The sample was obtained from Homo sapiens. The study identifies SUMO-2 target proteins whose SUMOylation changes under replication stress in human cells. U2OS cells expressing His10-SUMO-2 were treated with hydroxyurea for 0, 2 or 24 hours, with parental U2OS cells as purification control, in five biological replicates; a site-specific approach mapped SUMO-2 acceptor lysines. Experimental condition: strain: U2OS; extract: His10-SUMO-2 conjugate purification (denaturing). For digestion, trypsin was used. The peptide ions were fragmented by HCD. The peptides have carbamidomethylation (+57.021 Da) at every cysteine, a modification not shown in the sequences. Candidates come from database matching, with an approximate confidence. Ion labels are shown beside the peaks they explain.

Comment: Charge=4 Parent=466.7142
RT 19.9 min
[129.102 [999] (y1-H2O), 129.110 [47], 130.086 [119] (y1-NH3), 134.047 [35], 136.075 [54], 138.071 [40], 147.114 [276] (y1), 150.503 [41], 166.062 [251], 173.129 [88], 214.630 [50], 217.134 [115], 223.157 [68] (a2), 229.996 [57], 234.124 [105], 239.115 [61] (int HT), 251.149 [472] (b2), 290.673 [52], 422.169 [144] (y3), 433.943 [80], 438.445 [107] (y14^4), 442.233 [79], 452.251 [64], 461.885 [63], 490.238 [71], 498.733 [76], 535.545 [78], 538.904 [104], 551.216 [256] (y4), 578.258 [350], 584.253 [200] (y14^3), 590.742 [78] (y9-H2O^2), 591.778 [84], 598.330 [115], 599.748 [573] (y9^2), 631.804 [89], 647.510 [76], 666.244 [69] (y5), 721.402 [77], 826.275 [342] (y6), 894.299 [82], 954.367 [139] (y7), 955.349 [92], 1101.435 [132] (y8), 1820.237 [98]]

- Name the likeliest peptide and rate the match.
  IHTGEKPFKCDECDK
How sure: 99%